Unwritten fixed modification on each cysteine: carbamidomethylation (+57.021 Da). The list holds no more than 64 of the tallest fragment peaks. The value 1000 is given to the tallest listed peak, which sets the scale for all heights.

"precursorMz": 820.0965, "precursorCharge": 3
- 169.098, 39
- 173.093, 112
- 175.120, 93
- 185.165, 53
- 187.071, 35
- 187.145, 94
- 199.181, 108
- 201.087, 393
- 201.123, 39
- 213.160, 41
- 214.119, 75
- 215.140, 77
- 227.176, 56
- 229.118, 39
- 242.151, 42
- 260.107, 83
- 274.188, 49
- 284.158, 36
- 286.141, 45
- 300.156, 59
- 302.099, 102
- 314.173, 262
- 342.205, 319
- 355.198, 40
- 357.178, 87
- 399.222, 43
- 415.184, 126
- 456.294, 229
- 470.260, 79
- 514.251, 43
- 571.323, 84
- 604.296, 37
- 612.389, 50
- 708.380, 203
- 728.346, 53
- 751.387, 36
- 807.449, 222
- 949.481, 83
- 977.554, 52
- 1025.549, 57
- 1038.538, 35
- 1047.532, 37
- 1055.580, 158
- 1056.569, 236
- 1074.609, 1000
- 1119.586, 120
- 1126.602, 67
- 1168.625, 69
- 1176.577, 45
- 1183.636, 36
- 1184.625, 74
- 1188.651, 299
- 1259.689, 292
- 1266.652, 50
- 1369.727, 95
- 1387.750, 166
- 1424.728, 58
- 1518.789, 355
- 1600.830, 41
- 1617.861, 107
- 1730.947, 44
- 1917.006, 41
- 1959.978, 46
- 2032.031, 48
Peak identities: 175.120 y1, 456.294 y4, 571.323 y5, 708.380 y6, 807.449 y7, 977.554 y9, 1074.609 y10, 1188.651 y11, 1259.689 y12, 1387.750 y13, 1518.789 y14, 1617.861 y15, 1730.947 y16, 1917.006 y18, 2032.031 y19, 201.087 b2, 314.173 b3, 728.346 b7, 1369.727 y13-H2O, 751.387 y14-NH3++, 1600.830 y15-NH3, 173.093 a2, 169.098 PA internal, 185.165 LV-CO internal, 187.071 GE internal, 199.181 LL-CO internal, 201.123 LD-CO internal, 213.160 LV internal, 227.176 LL internal, 229.118 LD internal, 260.107 MQ internal, 286.141 LDG internal, 300.156 GEL internal, 302.099 DGE internal, 342.205 LLD internal, 399.222 LLDG internal, 415.184 LDGE internal
Likeliest peptide: AELLDGELVMQANPGIVHDLPAR
Estimated probability: 0.99
Calculated mass: 2457.2686 Da
Precursor mass error: -0.4 ppm
Matched intensity: 74%
Bonds covered: 17 of 22
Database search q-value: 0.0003
Protein: Putative restriction endonuclease domain-containing protein (SRIMR7_20280, A0ABY3Z4K4)
Species: Streptomyces rimosus
Order taken from the database: A1-E2, G6-E7, G15-I16, L20-A22

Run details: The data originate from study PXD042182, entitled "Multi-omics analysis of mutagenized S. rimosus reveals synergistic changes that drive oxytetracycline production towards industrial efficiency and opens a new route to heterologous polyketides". Origin (species): Streptomyces rimosus subsp. rimosus. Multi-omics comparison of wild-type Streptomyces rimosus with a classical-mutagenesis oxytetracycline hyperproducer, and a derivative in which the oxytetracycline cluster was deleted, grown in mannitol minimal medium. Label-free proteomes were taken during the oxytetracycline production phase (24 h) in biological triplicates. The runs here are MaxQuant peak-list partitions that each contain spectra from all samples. Recorded for this sample: material: cells. Proteins were subjected to digestion with trypsin. Instrument of acquisition: Q Exactive HF. The software merged each recognised isotope cluster into one peak at charge 1.